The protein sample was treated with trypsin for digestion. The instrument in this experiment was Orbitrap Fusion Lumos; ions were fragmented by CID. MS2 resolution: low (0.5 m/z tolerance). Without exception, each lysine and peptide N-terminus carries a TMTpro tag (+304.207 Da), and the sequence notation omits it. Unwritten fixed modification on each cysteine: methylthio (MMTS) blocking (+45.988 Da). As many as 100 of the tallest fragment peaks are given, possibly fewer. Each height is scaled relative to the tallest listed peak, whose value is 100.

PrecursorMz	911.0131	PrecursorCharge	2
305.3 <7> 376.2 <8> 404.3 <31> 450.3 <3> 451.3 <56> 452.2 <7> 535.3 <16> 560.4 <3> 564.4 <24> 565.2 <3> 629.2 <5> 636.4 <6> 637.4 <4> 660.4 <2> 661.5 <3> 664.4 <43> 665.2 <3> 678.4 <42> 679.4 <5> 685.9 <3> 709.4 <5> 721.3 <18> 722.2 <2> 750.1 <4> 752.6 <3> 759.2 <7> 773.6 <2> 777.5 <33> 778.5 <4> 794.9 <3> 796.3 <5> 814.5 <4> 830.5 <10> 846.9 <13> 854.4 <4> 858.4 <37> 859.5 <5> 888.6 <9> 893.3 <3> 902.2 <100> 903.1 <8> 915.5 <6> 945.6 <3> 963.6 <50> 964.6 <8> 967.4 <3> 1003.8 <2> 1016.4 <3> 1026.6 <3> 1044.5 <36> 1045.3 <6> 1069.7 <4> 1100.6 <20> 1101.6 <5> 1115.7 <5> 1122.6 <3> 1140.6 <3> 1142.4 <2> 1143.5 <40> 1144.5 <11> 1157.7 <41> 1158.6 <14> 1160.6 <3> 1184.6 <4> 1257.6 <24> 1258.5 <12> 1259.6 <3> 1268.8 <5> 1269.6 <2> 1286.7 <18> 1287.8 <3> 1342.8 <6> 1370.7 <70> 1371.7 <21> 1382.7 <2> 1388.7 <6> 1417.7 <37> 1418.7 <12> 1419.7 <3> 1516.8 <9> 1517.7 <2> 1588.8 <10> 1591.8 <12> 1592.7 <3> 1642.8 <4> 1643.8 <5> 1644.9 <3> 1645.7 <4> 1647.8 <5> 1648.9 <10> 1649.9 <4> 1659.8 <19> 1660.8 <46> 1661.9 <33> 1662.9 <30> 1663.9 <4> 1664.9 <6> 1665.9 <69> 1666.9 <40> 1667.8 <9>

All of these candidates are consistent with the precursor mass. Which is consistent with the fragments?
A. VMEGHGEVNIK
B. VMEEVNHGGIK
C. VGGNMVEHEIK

The answer is VMEGHGEVNIK, option A. Ion types: b and y; matched: 22 for A, 15 for B and 11 for C.

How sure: firm, 99%
Identified fragments: 376.2 a1, 404.3 b1, 451.3 y1, 452.2 y1 isotope, 535.3 b2, 564.4 y2, 565.2 y2 isotope, 636.4 a3, 660.4 y3-H2O, 661.5 y3-NH3, 664.4 b3, 665.2 b3 isotope, 678.4 y3, 679.4 y3 isotope, 709.4 y10++, 721.3 b4, 722.2 b4 isotope, 777.5 y4, 778.5 y4 isotope, 830.5 a5, 858.4 b5, 859.5 b5 isotope, 888.6 y5-H2O, 902.2 p-H2O++, 915.5 b6, 945.6 y6-H2O, 963.6 y6, 964.6 y6 isotope, 1026.6 b7-H2O, 1044.5 b7, 1045.3 b7 isotope, 1100.6 y7, 1101.6 y7 isotope, 1140.6 y8-NH3, 1143.5 b8, 1144.5 b8 isotope, 1157.7 y8, 1158.6 y8 isotope, 1257.6 b9, 1258.5 b9 isotope, 1268.8 y9-H2O, 1286.7 y9, 1287.8 y9 isotope, 1370.7 b10, 1371.7 b10 isotope, 1417.7 y10, 1418.7 y10 isotope